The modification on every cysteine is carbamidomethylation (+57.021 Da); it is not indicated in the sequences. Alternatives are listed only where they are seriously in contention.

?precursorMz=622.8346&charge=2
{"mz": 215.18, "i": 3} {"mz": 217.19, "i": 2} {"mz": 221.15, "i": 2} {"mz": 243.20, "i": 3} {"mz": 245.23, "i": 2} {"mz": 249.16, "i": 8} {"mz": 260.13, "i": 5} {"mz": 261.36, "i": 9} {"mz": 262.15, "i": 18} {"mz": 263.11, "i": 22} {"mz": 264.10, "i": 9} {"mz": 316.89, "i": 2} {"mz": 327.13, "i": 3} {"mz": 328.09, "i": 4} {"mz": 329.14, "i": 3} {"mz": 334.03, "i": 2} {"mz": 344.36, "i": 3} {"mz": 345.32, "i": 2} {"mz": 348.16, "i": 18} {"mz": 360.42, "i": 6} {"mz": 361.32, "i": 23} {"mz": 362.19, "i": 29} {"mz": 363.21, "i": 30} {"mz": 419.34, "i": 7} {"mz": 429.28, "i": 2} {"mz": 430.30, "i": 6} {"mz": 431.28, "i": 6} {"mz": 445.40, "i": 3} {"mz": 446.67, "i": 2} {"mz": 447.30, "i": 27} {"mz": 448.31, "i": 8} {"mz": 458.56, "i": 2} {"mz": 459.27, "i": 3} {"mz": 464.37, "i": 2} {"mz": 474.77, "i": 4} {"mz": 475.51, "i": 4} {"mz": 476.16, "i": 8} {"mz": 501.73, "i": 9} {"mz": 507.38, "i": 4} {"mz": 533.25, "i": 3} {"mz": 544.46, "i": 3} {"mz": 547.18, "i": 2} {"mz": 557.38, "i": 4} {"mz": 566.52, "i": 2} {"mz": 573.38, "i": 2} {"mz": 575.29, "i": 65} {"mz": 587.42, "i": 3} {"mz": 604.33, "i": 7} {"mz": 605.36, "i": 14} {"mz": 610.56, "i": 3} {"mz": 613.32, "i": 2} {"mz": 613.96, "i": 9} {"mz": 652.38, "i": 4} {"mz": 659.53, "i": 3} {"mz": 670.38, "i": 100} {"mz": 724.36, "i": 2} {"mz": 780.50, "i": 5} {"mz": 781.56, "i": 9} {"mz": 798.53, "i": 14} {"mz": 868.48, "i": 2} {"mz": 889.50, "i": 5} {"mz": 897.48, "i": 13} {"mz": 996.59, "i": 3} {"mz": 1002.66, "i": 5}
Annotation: 221.15 a2 | 249.16 b2 | 348.16 b3 | 429.28 b4-H2O | 430.30 b4-NH3 | 447.30 b4 | 448.31 b4 iso1 | 459.27 y4-NH3 | 476.16 y4 | 557.38 b5-H2O | 573.38 y5 | 575.29 b5 | 613.96 p-H2O²⁺ | 652.38 y6-H2O | 670.38 y6 | 780.50 y7-H2O | 798.53 y7 | 897.48 y8 | 996.59 y9
Top candidate: [-17.0265]-QHVVQPPTVEK
Posterior probability: 99%
Modified residues: cyclisation to pyroglutamate on the N-terminus; Elemental formula: C56H89N15O17; Calculated monoisotopic mass: 1243.6561 Da; Intensity explained: 51%; Bonds covered: 6 of 10; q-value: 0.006; Measured neutral mass: 1243.655 Da

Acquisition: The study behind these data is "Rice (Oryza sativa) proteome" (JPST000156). Organism: Oryza sativa. The peptides come from proteins digested with trypsin. Instrument of acquisition: LTQ Orbitrap. Fragments were measured at unit resolution, so match them within 0.5 m/z.